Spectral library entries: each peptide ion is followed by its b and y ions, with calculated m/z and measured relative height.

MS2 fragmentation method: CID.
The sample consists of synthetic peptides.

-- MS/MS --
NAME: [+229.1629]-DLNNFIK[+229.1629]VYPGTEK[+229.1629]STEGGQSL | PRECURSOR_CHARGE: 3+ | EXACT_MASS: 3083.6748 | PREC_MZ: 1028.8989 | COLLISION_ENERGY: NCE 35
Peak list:
345.1971;13 b1
458.2812;6 b2
572.3242;8 b3
652.3923;74 b7²⁺
686.3671;14 b4
701.9266;89 b8²⁺
760.3937;24 y13²⁺
778.3577;1 y8
783.4583;100 b9²⁺
833.4355;31 b5
841.9254;6 y14²⁺
860.4954;4 b11²⁺
911.0192;2 b12²⁺
946.5195;28 b6
1070.0885;13 y16²⁺
1126.6306;6 y17²⁺
1135.6156;20 y9
1154.1694;12 b14²⁺
1197.6854;6 b15²⁺
1200.1648;9 y18²⁺
1248.2092;7 b16²⁺
1257.1863;5 y19²⁺
1264.6582;8 y10
1303.7775;13 b7
1312.7306;8 b17²⁺
1314.2076;7 y20²⁺
1341.2413;4 b18²⁺
1365.7059;7 y11
1369.7521;2 b19²⁺
1370.7498;15 y21²⁺
1402.8458;18 b8
1422.7274;12 y12
1433.7814;4 b20²⁺
1477.2974;1 b21²⁺
1519.7802;99 y13
1565.9092;19 b9
1682.8435;24 y14
1781.9119;8 y15

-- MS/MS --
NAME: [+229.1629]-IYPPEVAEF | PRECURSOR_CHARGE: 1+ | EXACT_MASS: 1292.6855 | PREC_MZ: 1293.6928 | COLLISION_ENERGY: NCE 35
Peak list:
506.3176;29 b2
603.3704;4 b3
691.3297;5 y6
788.3825;100 y7
829.4657;28 b5
928.5341;32 b6
951.4458;35 y8
999.5712;23 b7
1128.6139;45 b8

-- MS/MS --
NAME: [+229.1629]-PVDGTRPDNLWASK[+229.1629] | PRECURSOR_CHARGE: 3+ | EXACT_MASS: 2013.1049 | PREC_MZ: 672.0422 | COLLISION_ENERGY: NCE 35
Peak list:
376.2757;9 y1
426.2914;2 b2
428.2479;5 b6²⁺
463.3078;7 y2
534.3448;70 y3
541.3184;49 b3
591.3093;7 b9²⁺
598.3398;5 b4
647.8513;5 b10²⁺
658.3696;7 y9²⁺
720.4242;9 y4
737.4042;100 y11²⁺
740.8909;5 b11²⁺
776.4095;2 b12²⁺
794.9177;5 y12²⁺
833.5082;5 y5
844.4519;5 y13²⁺
947.5512;28 y6
1159.6309;5 y8

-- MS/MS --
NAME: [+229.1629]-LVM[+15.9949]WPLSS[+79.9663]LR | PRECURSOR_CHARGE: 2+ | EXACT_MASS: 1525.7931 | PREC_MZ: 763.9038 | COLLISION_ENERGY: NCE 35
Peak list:
288.2030;73 y2
328.1624;2 y5²⁺
343.2543;59 b1
376.6888;100 y6²⁺
442.3227;47 b2
455.2014;12 y3
542.2334;14 y4
543.2461;34 y8²⁺
589.3581;61 b3
592.7803;23 y9²⁺
655.3174;34 y5
752.3702;53 y6
775.4374;47 b4
872.4902;12 b5
938.4495;38 y7
985.5742;50 b6
1072.6062;16 b7
1085.4850;22 y8
1184.5533;37 y9
1239.6046;5 b8
1352.6887;17 b9

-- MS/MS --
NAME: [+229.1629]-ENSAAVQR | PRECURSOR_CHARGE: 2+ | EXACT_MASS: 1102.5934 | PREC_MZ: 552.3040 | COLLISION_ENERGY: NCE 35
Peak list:
175.1190;20 y1
303.1775;5 y2
316.1797;5 y6²⁺
359.2128;23 b1
373.2012;1 y7²⁺
402.2459;7 y3
473.2831;24 y4
560.2878;11 b3
631.3522;44 y6
702.3620;100 b5
745.3951;45 y7
801.4304;83 b6
929.4890;51 b7